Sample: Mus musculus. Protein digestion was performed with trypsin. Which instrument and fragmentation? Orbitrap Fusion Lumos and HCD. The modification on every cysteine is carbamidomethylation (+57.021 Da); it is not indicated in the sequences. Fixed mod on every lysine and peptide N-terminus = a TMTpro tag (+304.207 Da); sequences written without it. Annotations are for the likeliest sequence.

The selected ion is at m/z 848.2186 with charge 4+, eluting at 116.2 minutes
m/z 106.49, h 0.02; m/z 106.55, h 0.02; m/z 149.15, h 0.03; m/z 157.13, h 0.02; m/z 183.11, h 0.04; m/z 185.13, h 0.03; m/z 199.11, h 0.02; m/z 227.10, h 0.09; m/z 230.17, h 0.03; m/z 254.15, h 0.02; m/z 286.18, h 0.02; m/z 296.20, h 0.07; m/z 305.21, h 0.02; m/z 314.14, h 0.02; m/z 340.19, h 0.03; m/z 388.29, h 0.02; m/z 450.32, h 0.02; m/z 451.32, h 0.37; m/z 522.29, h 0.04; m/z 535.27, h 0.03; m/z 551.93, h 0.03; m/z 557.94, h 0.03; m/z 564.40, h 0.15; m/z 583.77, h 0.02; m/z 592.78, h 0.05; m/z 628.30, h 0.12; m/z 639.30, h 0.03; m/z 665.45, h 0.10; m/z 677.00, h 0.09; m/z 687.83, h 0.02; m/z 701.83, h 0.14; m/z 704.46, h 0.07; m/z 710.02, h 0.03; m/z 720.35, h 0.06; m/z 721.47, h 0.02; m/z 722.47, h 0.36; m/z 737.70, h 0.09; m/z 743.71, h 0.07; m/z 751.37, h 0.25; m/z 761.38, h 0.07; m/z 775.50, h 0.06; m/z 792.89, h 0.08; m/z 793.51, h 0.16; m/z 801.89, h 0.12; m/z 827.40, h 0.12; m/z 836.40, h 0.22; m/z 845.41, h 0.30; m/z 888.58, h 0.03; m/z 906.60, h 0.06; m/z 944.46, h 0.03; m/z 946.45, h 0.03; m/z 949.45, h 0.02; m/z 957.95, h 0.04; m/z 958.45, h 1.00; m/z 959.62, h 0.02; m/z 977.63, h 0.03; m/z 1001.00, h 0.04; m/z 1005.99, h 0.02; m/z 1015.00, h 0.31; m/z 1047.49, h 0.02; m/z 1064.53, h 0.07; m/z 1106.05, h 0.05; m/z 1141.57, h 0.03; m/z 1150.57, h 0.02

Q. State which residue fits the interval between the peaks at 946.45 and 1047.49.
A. The residue matching the gap of 101.04 is threonine (T), residue mass 101.05.

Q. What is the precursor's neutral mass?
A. The calculation (m/z − 1.00728) × 4 returns 3388.845 Da.

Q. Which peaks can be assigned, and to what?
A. 958.45 (b15²⁺), 451.32 (y1), 722.47 (y4), 1015.00 (b16²⁺), 845.41 (b13²⁺), 751.37 (b11²⁺), 836.40 (b13-H2O²⁺), 793.51 (y5), 564.40 (y2), 701.83 (b10²⁺), 801.89 (b12²⁺), 628.30 (b9²⁺), 665.45 (y3), 227.10 (internal PE), 792.89 (b12-H2O²⁺), 704.46 (y4-H2O), 1064.53 (b17²⁺), 775.50 (y5-H2O), 906.60 (y6), 720.35 (b4), 1106.05 (b18-H2O²⁺), 592.78 (b8²⁺), 340.19 (internal PEI), 535.27 (b2), 888.58 (y6-H2O), 977.63 (y7), 1141.57 (b19-H2O²⁺), 185.13 (internal AL), 946.45 (b6), 314.14 (internal SPE), 1150.57 (b19²⁺), 305.21 (cleaved tag), 1047.49 (b7), 286.18 (internal TAL), 157.13 (internal AL-CO), 583.77 (b8-H2O²⁺), 949.45 (b15-H2O²⁺), 959.62 (y7-H2O), 199.11 (internal PE-CO), 1005.99 (b16-H2O²⁺)

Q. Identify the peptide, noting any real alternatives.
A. N(+0.98)DANPETHAFVTSPEIVTALAIAGTLK
Conf.: 0.90
Other candidates: NDAN(+0.98)PETHAFVTSPEIVTALAIAGTLK 0.05
Same sequence; the site is what is uncertain.

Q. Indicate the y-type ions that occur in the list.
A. y1, y2, y3, y4, y5, y6 and y7.